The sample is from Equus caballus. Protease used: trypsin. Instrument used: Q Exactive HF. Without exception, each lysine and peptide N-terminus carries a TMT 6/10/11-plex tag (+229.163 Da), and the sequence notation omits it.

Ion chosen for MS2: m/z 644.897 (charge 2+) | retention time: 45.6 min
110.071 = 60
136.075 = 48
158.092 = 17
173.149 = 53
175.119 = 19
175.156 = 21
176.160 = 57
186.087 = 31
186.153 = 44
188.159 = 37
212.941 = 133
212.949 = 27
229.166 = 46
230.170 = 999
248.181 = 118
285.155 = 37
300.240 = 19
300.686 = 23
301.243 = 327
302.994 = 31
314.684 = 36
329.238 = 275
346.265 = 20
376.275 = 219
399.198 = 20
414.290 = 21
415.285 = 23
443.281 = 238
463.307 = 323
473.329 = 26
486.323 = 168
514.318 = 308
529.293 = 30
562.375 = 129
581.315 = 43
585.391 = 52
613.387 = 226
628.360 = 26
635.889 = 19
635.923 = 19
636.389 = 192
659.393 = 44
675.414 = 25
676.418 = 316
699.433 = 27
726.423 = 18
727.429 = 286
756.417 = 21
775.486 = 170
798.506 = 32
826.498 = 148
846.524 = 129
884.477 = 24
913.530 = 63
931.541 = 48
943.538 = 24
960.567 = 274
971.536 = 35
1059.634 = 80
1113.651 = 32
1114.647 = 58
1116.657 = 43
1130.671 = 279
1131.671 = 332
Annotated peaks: 376.275 (y1), 463.307 (y2), 562.375 (y3), 676.418 (y4), 775.486 (y5), 846.524 (y6), 960.567 (y7), 329.238 (b1), 443.281 (b2), 514.318 (b3), 613.387 (b4), 727.429 (b5), 826.498 (b6), 913.530 (b7), 659.393 (y4-NH3), 943.538 (y7-NH3), 301.243 (a1), 415.285 (a2), 486.323 (a3), 585.391 (a4), 699.433 (a5), 798.506 (a6), 636.389 (parent-NH3²⁺), 158.092 (int NA-CO), 186.087 (int NA), 285.155 (int NAV), 399.198 (int NAVN), 230.170 (cleaved tag)
First choice: VNAVNVSK
Certainty: 0.99
Other possibilities: none close
Modified residues: only the fixed ones
Matched intensity: 72%
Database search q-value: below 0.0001
Organism: Equus caballus
Order taken from the database: none